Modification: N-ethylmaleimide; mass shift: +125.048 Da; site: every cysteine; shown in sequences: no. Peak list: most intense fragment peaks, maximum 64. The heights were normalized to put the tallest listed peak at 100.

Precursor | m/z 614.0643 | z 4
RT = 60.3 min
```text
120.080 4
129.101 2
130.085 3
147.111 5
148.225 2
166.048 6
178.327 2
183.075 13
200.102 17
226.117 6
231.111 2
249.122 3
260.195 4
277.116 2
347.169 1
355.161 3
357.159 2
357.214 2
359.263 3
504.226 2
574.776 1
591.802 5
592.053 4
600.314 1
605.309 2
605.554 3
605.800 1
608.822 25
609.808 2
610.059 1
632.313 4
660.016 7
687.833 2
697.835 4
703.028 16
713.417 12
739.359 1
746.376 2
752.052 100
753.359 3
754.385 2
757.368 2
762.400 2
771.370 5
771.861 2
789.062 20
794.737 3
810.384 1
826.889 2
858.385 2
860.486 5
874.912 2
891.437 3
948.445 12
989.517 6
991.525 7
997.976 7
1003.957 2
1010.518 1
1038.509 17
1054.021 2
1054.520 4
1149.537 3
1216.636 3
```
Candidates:
- AQFESNLRPGHPQMFPAADVIK, probability 99%
Mods: none | Explained intensity: 66% | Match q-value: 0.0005 | Precursor neutral mass: 2452.228 Da | Residues whose order the peaks leave open: S5-R8, P9-H11, P12-Q13, P16-D19
Assignments:
- 147.111: y1 +K
- 260.195: y2 +I
- 359.263: y3 +V
- 713.417: y7
- 357.214: y7 2+
- 860.486: y8 +F
- 991.525: y9 +M
- 1216.636: y11 +PQ
- 608.822: y11 2+
- 754.385: y14 2+ +PGH
- 989.517: y18 2+
- 660.016: y18 3+
- 703.028: y19 3+ +E
- 752.052: y20 3+ +F
- 794.737: y21 3+ +Q
- 200.102: b2 +AQ
- 347.169: b3 +F
- 129.101: y1-H2O
- 130.085: y1-NH3
- 600.314: y11-NH3 2+
- 183.075: b2-NH3
- 609.808: precursor-NH3 4+
- 226.117: int. PQ
- 249.122: int. FE-CO
- 277.116: int. FE
- 355.161: int. PAAD
- 357.159: int. PQM
- 504.226: int. PQMF
- 120.080: imm(F)
- 610.059: precursor-NH3 4+ M+1

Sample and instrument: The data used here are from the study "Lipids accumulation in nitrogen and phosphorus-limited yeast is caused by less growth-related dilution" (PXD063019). Organisms in this study: Yarrowia lipolytica and Rhodotorula toruloides. Recorded for this sample: strain: IFO0880; material: cells; method: label-free data-dependent acquisition, Orbitrap Fusion Lumos. Proteolytic enzyme: trypsin. Fragmentation mode: HCD.